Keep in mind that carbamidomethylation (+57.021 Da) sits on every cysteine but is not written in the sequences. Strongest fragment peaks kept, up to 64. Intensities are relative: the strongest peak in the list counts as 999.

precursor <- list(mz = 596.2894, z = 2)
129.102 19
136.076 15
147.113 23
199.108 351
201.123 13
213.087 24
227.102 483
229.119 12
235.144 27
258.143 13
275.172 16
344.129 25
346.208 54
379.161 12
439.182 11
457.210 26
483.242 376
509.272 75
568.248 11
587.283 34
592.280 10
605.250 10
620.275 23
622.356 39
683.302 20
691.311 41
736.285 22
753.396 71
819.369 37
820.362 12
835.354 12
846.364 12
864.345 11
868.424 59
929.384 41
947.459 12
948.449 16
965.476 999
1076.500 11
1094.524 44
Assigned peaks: {"y1 +K": 147.113, "y2 +Q": 275.172, "y3 +A": 346.208, "y4 +Y": 509.272, "y5 +L": 622.356, "y6 +M": 753.396, "y7 +D": 868.424, "y8 +P": 965.476, "y8++": 483.242, "y9 +E": 1094.524, "b2 +PE": 227.102, "b4 +PD": 439.182, "b6 +ML": 683.302, "b7 +Y": 846.364, "y1-H2O": 129.102, "y2-NH3": 258.143, "y8-H2O": 947.459, "y8-NH3": 948.449, "y9-H2O": 1076.500, "a2": 199.108, "precursor-H2O++": 587.283, "internal PD": 213.087, "internal PDM": 344.129, "internal PDML": 457.210, "internal PDMLY": 620.275, "internal PDMLYA": 691.311, "imm. Y": 136.076}
Best hit: PEPDMLYAQK
How sure: 0.99
Modified residues: none | Explained intensity: 93% | Measured neutral mass: 1190.564 Da | Order not shown by the fragments: none

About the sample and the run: Sample details: run type: standard. Fragmentation used: HCD. Source: synthetic peptides.